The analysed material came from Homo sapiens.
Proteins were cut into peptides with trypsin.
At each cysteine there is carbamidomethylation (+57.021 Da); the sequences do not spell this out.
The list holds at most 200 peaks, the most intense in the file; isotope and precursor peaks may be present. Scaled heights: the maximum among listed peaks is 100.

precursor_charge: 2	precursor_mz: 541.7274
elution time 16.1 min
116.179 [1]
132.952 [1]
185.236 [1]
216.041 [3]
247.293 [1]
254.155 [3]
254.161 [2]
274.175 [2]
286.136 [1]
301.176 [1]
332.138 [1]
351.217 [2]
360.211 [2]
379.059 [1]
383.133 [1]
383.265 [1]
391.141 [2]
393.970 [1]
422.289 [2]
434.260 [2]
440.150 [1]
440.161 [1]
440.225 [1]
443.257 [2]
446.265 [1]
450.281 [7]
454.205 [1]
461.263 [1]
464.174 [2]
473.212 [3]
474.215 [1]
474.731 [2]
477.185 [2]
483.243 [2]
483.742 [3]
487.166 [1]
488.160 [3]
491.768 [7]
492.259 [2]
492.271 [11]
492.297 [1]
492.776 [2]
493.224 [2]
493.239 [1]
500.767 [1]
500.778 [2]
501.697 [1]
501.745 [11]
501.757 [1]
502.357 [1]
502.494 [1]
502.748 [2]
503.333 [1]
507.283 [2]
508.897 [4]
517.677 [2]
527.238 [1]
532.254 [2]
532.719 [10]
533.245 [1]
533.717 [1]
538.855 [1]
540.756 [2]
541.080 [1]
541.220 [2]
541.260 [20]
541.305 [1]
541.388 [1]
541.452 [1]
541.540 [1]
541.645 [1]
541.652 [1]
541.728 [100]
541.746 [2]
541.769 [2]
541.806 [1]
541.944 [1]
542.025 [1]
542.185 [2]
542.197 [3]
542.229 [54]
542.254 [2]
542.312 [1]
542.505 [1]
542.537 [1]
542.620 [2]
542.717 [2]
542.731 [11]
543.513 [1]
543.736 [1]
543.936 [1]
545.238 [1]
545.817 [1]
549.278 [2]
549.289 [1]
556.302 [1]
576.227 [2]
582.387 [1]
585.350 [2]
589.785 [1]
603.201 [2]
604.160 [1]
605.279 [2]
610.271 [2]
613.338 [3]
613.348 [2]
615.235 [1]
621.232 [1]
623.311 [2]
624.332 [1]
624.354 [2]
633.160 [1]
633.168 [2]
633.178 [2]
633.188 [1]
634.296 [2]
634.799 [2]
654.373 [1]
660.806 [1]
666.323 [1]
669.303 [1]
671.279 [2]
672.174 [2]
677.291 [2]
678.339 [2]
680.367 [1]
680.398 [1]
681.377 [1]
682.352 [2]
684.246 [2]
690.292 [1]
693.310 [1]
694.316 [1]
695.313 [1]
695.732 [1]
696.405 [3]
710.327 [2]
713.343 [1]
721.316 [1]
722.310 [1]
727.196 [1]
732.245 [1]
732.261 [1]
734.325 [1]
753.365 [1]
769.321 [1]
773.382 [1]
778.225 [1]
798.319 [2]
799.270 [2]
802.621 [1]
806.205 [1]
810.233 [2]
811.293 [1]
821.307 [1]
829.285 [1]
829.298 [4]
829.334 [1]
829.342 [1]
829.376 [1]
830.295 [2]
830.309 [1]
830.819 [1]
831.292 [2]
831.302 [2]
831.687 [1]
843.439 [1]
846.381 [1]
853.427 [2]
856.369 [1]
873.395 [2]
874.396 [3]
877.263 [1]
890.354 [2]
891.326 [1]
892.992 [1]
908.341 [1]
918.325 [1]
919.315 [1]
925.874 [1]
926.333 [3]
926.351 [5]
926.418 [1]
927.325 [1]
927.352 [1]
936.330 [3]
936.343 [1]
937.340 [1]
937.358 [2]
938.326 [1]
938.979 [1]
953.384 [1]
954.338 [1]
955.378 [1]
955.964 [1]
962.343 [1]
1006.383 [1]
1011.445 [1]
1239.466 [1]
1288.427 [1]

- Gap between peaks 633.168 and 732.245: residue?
  Peak-to-peak difference 99.077; matches valine (V), residue mass 99.068.

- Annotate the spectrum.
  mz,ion
633.17,y3 +Y(ph)Y(ph)K
732.25,y4 +V
829.30,y5 +P
926.35,y6 +P
254.16,b2 +RP
351.22,b3 +P
450.28,b4 +V
693.31,b5 +Y(ph)
936.33,b6 +Y(ph)
918.33,b6-H2O
919.32,b6-NH3
422.29,a4
908.34,a6
532.72,prec-H2O(2+)
541.73,prec(2+)
216.04,immonium Y(ph)
694.32,b5 iso1
927.35,y6 iso1
937.34,b6 iso1

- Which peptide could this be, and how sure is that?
  RPPVY(ph)Y(ph)K
Confidence: firm

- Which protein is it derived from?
  Bromodomain-containing protein 1 (BRD1, O95696), residues 135 to 141.

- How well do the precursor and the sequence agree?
  The deviation from the calculated m/z of 541.7272 is +0.3 ppm.